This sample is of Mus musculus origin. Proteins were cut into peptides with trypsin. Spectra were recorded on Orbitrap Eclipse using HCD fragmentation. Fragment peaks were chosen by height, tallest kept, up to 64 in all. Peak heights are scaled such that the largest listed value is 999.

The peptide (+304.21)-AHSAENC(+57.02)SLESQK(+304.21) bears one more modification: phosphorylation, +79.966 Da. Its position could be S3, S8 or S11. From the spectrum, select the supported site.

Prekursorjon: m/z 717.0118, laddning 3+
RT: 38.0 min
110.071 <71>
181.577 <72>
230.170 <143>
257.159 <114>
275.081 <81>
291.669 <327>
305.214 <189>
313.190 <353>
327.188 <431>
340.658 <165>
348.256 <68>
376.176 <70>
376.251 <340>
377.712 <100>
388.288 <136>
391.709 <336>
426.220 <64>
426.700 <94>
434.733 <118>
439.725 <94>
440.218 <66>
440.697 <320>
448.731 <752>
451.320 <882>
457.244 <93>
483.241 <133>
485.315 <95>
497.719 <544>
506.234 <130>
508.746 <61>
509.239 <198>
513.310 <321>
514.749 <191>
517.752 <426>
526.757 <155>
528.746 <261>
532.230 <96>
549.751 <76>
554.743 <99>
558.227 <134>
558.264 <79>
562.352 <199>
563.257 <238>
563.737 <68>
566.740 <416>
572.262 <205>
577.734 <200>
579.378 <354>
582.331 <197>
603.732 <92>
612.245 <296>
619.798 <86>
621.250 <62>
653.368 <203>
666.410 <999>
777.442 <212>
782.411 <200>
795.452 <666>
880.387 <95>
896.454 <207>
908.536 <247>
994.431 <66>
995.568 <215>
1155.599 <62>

Site = S3; peptide = (+304.21)-AHS(+79.97)AENC(+57.02)SLESQK(+304.21). For b5^2+ at 440.697, b6^2+ at 497.719 and y6 at 995.568, S3 gives a match and placement on S8 gives none. For b6^2+ at 497.719, y3 at 666.410 and y4 at 795.452, S3 gives a match and placement on S11 gives none.

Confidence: 99%
Peak identities: H immonium = 110.071, b2^2+ = 257.159, int(NC(+57.02)) = 275.081, b3-H3PO4^2+ = 291.669, tag ion = 305.214, b4-H3PO4^2+ = 327.188, b3^2+ = 340.658, a1 = 348.256, b4^2+ = 376.176, b1 = 376.251, b5-H3PO4^2+ = 391.709, b5^2+ = 440.697, b6-H3PO4^2+ = 448.731, y1 = 451.320, a2 = 485.315, b6^2+ = 497.719, b2 = 513.310, b7-H3PO4^2+ = 528.746, y2-NH3 = 562.352, b8-H3PO4^2+ = 572.262, b7^2+ = 577.734, y2 = 579.378, b3-H3PO4 = 582.331, b8-H2O^2+ = 612.245, b8^2+ = 621.250, b4-H3PO4 = 653.368, y3 = 666.410, y4-H2O = 777.442, b5-H3PO4 = 782.411, y4 = 795.452, b5 = 880.387, b6-H3PO4 = 896.454, y5 = 908.536, b6 = 994.431, y6 = 995.568, y7 = 1155.599